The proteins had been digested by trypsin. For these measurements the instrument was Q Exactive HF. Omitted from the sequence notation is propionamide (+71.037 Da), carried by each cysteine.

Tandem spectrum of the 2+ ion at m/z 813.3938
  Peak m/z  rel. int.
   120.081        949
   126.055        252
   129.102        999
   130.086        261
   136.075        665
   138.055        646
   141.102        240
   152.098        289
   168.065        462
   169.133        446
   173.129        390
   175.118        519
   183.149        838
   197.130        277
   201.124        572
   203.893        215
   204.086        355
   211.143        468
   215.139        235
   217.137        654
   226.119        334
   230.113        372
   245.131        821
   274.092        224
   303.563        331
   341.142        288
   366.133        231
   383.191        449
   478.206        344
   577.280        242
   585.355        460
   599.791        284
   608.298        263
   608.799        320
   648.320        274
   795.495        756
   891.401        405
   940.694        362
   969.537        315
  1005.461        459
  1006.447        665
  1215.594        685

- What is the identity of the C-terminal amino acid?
  Arginine, written R.

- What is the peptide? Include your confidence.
  1. [Gln->pyro-Glu]-QADIPINGWAVECR (99%)

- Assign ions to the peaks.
  - 175.118: y1
- 478.206: y3
- 577.280: y4
- 599.791: y10-NH3^2
- 608.298: y10^2
- 608.799: y10^2 13C
- 648.320: y5
- 891.401: y7
- 1005.461: y8
- 1215.594: y10

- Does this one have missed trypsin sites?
  No, none.

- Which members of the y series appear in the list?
  y1, y3, y4, y5, y7, y8 and y10.

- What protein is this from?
  Propionyl-CoA carboxylase alpha chain, mitochondrial (PCCA, A0A3Q1LYL5), residues 386 to 399.